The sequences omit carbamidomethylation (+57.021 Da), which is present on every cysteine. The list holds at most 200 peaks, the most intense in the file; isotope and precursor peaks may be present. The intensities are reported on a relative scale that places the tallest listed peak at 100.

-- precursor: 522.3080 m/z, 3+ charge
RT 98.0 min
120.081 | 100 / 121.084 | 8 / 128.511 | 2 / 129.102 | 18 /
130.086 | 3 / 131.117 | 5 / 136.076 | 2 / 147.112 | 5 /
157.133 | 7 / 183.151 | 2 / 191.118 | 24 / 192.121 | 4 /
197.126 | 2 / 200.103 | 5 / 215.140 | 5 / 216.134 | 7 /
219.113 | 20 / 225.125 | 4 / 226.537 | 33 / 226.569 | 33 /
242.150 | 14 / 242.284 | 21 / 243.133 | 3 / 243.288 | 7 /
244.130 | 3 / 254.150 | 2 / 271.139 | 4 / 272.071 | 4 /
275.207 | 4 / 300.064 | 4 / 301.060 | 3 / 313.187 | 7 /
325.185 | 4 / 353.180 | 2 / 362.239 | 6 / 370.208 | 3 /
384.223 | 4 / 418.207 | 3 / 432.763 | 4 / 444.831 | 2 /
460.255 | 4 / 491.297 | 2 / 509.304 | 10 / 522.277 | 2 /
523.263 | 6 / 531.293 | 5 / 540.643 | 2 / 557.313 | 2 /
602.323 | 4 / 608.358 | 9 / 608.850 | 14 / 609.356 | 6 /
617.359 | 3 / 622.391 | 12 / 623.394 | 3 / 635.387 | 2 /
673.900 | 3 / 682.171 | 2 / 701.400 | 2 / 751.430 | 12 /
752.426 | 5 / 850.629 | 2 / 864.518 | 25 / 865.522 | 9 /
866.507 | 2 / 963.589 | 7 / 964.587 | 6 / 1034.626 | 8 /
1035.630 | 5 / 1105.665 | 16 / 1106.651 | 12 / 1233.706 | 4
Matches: {"FAIQAAVLELFSKK": "confident, 99%"}
Mods: none
Chemical formula: C75H121N17O19
Theoretical neutral mass: 1563.9025 Da
Mass error: -0.2 ppm
Bond coverage: 12 of 13
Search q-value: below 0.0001
Organism: Fervidobacterium pennivorans
Measured neutral mass: 1563.902 Da
Fragment assignments: imm(F) (120.081), imm(F) M+1 (121.084), y1-H2O (129.102), y1-NH3 (130.086), y1 (147.112), a2 (191.118), a2 M+1 (192.121), int QA (200.103), int LE-CO (215.140), int SK (216.134), b2 (219.113), int LE-H2O (225.125), int IQ (242.150), int LE (243.133), int QAA (271.139), y2 (275.207), int AIQ (313.187), y3 (362.239), int QAAV (370.208), int AIQA (384.223), y7++ (432.763), b4 (460.255), y4-H2O (491.297), y4 (509.304), b5 (531.293), b6 (602.323), y11-H2O++ (608.358), y11-NH3++ (608.850), y11-NH3++ M+1 (609.356), y11++ (617.359), y5 (622.391), y5 M+1 (623.394), y12++ (673.900), b7 (701.400), y6 (751.430), y7 (864.518), y7 M+1 (865.522), y8 (963.589), y8 M+1 (964.587), y9 (1034.626), y9 M+1 (1035.630), y10 (1105.665), y11 (1233.706)

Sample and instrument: Source species: Fervidobacterium pennivorans DSM 9078. Conditions of this sample: strain: DSM 9078; genome: CP003260. The digesting enzyme was trypsin. Analysis was carried out on Orbitrap Exploris 480.